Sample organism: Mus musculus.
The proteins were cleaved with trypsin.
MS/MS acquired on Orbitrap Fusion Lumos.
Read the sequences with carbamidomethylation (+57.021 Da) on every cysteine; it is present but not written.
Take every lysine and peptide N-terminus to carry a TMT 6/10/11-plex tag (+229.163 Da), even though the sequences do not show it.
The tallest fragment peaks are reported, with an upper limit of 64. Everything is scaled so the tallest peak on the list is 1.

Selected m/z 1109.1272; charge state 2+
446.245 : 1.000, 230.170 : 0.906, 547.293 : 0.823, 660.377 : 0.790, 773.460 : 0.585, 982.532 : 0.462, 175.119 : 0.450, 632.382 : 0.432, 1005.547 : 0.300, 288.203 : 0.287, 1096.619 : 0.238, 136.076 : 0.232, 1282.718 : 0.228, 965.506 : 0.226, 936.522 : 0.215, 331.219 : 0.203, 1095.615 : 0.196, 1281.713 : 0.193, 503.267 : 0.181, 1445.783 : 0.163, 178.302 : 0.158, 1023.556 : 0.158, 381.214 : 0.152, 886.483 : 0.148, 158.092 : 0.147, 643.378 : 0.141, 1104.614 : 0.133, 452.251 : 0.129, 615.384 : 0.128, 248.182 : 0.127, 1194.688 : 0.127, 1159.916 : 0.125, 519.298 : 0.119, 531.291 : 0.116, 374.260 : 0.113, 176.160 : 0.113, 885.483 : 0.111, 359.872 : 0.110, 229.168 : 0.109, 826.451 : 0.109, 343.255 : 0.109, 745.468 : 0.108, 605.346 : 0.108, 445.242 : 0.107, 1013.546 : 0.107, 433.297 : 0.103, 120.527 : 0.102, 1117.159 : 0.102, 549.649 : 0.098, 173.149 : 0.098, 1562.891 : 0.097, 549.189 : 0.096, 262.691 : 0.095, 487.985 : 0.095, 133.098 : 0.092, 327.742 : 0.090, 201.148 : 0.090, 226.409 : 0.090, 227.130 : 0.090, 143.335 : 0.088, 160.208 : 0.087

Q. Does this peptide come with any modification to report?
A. Negative.

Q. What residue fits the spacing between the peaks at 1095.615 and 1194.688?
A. The two peaks differ by 99.073; this matches valine (V), residue mass 99.068.

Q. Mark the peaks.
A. y1 +R (175.119), y2 +L (288.203), y4 +NE (531.291), y8 (885.483), y9 +P (982.532), y10 +L (1095.615), y11 +V (1194.688), y12 +S (1281.713), b1 +T (331.219), b2 +D (446.245), b3 +T (547.293), b4 +L (660.377), b5 +L (773.460), b6 +Y (936.522), b7 +S (1023.556), y1-NH3 (158.092), y9-NH3 (965.506), b7-H2O (1005.547), b8-H2O (1104.614), a3 (519.298), a4 (632.382), a5 (745.468), int. PPSV (381.214), int. PPSVA (452.251), immonium Y (136.076), whole tag (230.170), y10+i (1096.619), y12+i (1282.718)

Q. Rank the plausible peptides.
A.
#1 TDTLLYSVLPPSVANELR (almost certain)

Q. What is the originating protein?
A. Guanylate cyclase soluble subunit beta-1 (Gucy1b1, O54865), residues 390 to 407.

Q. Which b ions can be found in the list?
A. b1, b2, b3, b4, b5, b6 and b7.

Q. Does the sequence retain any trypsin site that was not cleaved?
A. None present.

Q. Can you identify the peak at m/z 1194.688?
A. m/z 1194.688 is assigned as y11, that is, the last 11 residues (VLPPSVANELR), charge 1+.